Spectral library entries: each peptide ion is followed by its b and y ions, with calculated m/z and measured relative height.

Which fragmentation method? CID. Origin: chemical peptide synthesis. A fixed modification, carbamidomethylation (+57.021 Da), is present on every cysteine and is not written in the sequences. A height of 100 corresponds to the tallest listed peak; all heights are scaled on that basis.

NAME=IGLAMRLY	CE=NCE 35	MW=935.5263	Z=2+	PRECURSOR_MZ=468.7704
171.113;16 b2
182.081;27 y1
284.197;26 b3
295.165;9 y2
321.691;2 b6(2+)
327.176;18 y5(2+)
355.234;21 b4
378.233;7 b7(2+)
383.718;33 y6(2+)
412.228;5 y7(2+)
451.266;33 y3
486.274;5 b5
582.307;83 y4
642.376;15 b6
653.344;100 y5
755.460;38 b7
766.428;40 y6
823.449;41 y7

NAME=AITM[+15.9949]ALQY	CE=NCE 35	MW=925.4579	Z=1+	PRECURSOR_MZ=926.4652
310.140;1 y2
433.212;9 b4
494.261;2 y4
504.249;26 b5
617.333;70 b6
641.296;4 y5
742.344;17 y6
745.391;100 b7

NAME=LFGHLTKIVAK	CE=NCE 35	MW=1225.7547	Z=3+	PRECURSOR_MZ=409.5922
147.113;2 y1
261.160;10 b2
317.218;2 y3
330.226;2 y6(2+)
386.768;2 y7(2+)
399.237;3 b7(2+)
430.302;3 y4
455.240;7 b4
483.808;100 y9(2+)
505.313;2 b9(2+)
540.832;4 b10(2+)
557.343;56 y10(2+)
558.397;44 y5
659.445;2 y6
772.529;2 y7

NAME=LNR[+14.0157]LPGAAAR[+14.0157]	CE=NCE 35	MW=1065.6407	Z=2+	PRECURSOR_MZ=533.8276
189.135;20 y1
228.134;7 b2
260.172;2 y2
278.664;4 y6(2+)
304.698;2 b5(2+)
331.209;3 y3
333.208;3 b6(2+)
335.206;2 y7(2+)
398.251;18 b3
402.246;2 y4
404.245;10 b8(2+)
420.264;17 y8(2+)
439.764;6 b9(2+)
459.267;9 y5
477.286;5 y9(2+)
511.335;23 b4
556.320;100 y6
608.388;1 b5
665.409;4 b6
669.404;53 y7
736.446;7 b7
807.484;17 b8
839.521;2 y8
878.521;52 b9

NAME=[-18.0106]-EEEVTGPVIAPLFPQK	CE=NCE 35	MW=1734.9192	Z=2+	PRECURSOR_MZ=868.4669
370.124;5 b3
372.224;26 y3
469.193;10 b4
519.293;10 y4
555.340;2 y10(2+)
570.241;16 b5
583.850;2 y11(2+)
627.262;4 b6
632.377;3 y5
634.374;14 y12(2+)
683.908;3 y13(2+)
724.315;1 b7
729.429;69 y6
748.430;11 y14(2+)
800.466;100 y7
823.383;21 b8
913.551;17 y8
936.467;67 b9
1007.504;50 b10
1012.619;2 y9
1104.557;6 b11
1109.672;24 y10
1166.693;24 y11
1217.641;6 b12
1267.741;16 y12
1364.710;24 b13
1589.821;1 b15

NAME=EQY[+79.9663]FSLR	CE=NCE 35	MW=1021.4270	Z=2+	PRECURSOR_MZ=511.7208
175.119;25 y1
258.108;3 b2
288.203;20 y2
375.235;100 y3
447.199;2 y6(2+)
501.138;2 b3
522.303;35 y4
765.333;41 y5
848.323;1 b6

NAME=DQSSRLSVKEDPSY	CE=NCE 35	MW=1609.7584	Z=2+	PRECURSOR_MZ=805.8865
269.113;5 y2
366.166;39 y3
481.193;6 y4
565.794;7 b10(2+)
574.258;5 b5
610.235;1 y5
623.307;27 b11(2+)
640.828;2 y11(2+)
671.833;4 b12(2+)
684.344;4 y12(2+)
687.342;4 b6
715.350;11 b13(2+)
738.330;18 y6
748.373;60 y13(2+)
774.374;6 b7
837.399;3 y7
873.442;24 b8
924.431;4 y8
1001.537;20 b9
1037.515;2 y9
1130.580;29 b10
1245.607;100 b11
1367.680;1 y12